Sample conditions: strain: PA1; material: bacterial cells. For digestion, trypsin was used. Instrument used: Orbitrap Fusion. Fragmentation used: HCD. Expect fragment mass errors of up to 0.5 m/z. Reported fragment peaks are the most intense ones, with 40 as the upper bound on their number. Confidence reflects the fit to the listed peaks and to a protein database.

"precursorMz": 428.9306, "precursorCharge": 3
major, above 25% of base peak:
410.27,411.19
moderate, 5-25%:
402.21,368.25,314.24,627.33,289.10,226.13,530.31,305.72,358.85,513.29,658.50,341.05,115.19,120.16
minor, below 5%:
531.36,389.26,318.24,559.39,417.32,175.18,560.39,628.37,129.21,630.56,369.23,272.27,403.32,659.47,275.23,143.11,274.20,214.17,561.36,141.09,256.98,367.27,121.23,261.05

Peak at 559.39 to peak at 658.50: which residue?
gap=99.11; residue=valine (V); residue mass=99.07

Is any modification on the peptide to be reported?
No modifications to list.

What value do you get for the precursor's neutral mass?
Computed: 1283.770 Da. Method: (m/z − 1.00728) × 3.

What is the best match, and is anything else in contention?
KIFLGVPQIGGR
Assignment confidence: almost certain, 99%

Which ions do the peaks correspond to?
y(4) 402.21
y(6)++ 314.24
y(6) 627.33
y(3) 289.10
y(5) 530.31
b(6) 658.50
imm(F) 120.16
b(3) 389.26
b(5) 559.39
y(1) 175.18
y(6) M+1 628.37
y(4) M+1 403.32
b(6) M+1 659.47

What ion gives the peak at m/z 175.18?
The ion at m/z 175.18 is y(1), corresponding to the last residue (R), charge 1+.